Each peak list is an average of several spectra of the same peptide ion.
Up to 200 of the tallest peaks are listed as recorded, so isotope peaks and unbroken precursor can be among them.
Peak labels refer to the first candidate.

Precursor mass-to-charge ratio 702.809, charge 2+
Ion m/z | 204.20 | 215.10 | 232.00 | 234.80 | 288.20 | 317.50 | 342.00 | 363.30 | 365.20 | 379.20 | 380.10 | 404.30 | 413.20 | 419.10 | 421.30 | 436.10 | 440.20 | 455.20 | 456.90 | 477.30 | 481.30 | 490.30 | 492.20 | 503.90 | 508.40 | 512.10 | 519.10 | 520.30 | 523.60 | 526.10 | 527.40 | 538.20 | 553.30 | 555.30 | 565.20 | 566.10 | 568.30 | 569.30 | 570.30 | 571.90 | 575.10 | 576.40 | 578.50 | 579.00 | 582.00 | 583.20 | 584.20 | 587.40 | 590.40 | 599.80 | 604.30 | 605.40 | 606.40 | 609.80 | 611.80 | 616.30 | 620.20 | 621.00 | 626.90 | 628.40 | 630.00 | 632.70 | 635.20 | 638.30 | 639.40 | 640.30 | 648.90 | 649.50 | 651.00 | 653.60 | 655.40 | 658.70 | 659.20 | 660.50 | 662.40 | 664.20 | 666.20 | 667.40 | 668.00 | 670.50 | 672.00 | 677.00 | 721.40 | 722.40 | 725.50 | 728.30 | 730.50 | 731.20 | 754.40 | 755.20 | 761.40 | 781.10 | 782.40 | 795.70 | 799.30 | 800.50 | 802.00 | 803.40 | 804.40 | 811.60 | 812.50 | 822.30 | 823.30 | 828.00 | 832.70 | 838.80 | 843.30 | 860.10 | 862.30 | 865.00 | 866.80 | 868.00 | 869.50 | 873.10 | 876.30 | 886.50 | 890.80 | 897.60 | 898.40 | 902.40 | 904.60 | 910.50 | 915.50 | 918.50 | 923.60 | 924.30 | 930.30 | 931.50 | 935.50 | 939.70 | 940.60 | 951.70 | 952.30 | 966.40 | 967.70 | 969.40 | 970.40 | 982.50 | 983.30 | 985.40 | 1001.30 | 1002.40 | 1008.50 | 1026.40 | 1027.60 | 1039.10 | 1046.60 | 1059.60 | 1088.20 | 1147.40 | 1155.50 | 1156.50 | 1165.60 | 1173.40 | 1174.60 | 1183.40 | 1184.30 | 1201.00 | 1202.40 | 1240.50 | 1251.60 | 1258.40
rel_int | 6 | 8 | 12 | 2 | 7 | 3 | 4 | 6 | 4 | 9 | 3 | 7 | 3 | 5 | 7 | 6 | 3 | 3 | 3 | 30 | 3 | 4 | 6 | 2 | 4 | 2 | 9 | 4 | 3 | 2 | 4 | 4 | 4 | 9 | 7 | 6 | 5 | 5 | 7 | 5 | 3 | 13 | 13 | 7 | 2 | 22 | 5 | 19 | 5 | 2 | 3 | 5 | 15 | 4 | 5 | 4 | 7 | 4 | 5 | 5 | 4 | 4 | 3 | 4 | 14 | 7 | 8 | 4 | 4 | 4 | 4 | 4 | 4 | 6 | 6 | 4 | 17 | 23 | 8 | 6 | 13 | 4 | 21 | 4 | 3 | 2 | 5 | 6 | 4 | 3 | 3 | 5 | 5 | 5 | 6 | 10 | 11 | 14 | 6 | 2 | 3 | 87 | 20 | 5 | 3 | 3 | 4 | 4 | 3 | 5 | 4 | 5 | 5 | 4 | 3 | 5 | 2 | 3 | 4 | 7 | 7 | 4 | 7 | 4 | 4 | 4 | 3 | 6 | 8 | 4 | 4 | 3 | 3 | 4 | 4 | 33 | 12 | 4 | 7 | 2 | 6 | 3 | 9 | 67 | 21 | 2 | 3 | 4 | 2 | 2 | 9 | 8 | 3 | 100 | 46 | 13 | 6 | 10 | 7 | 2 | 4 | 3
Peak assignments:
mz,ion
519.10,y5
606.40,y6
721.40,y7
822.30,y8
969.40,y9
1026.40,y10
1173.40,y11
587.40,y11²⁺
667.40,y12²⁺
232.00,b2
379.20,b3
436.10,b4
583.20,b5
799.30,b7
1001.30,b9
1258.40,b12
1155.50,y11-H2O
565.20,b5-H2O
666.20,b6-H2O
983.30,b9-H2O
1183.40,b11-H2O
380.10,b3 iso1
584.20,b5 iso1
722.40,y7 iso1
823.30,y8 iso1
970.40,y9 iso1
1002.40,b9 iso1
1027.60,y10 iso1
1174.60,y11 iso1
1184.30,b11-H2O iso1
Interpretation: AC[+57.0215]FGFTDSDSIGK, 99%
Chemical formula: C60H89N15O22S
Intensity explained: 48%
Backbone bonds with an ion: 10 of 12
Species: Schizosaccharomyces pombe
Order not fixed by the main ion series: S10-G12

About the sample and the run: organism=Schizosaccharomyces pombe. Fragmentation method: CID. Low-resolution MS/MS; allow 0.5 m/z on fragment masses.